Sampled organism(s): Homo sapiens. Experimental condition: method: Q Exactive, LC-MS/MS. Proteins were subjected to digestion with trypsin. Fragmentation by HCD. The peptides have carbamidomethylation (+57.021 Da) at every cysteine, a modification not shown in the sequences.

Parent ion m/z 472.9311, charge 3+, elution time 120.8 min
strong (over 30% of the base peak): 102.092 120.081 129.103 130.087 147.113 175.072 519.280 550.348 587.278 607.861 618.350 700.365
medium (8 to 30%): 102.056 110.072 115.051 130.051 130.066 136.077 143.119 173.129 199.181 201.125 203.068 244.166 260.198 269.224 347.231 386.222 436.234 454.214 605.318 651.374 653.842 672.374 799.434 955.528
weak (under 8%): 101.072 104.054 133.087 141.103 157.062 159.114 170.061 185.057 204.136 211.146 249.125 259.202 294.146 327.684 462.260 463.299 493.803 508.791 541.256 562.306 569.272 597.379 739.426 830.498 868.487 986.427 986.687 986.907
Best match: DSDLRLVVGDSLK - very strong, 99%
Modified residues: none | Chemical formula: C60H105N17O22 | Theoretical neutral mass: 1415.7620 Da | Backbone bonds with an ion: 12 of 12 | Protein: Protein PRRC2A (PRRC2A, P48634) | Location: 1768-1780 | Taxon: Homo sapiens | Order not fixed by the main ion series: none
What each peak is:
mz,ion
147.113,y1
260.198,y2
347.231,y3
462.260,y4
519.280,y5
618.350,y6
830.498,y8
493.803,y9^2
550.348,y10^2
607.861,y11^2
651.374,y12^2
203.068,b2
587.278,b5
294.146,b5^2
700.365,b6
799.434,b7
955.528,b9
129.103,y1-H2O
130.087,y1-NH3
185.057,b2-H2O
569.272,b5-H2O
175.072,a2
672.374,a6
173.129,internal SL-CO
201.125,internal SL